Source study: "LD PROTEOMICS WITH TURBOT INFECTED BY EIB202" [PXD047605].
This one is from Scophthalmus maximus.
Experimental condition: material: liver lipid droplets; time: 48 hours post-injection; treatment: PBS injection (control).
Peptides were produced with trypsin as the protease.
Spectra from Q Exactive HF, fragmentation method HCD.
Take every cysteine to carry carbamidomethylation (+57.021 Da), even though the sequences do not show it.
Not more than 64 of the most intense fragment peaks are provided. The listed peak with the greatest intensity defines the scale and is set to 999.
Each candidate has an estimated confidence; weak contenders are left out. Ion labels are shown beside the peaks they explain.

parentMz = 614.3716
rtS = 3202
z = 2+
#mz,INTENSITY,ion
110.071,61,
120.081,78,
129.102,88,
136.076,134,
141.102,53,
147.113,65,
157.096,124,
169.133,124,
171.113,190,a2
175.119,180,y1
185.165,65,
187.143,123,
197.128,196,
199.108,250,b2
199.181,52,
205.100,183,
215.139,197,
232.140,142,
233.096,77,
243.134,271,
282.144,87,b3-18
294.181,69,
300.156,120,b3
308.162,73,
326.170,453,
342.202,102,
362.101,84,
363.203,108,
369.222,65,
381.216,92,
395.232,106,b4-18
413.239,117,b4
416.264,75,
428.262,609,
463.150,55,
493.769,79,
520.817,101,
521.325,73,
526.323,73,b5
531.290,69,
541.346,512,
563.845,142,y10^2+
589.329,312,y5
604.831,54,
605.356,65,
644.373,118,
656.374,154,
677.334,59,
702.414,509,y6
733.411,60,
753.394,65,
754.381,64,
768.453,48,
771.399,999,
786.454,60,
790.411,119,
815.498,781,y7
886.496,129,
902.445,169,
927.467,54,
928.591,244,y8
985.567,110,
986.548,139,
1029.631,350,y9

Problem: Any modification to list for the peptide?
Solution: No reportable modification.

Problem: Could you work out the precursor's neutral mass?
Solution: Subtract 1.00728 from the m/z and multiply the result by 2: 1226.729 Da.

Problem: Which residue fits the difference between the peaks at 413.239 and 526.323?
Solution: Difference 113.084, in line with leucine or isoleucine (L/I) (residue mass 113.084).

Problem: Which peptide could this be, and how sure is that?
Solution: TPTILISEVVR - confident, 99%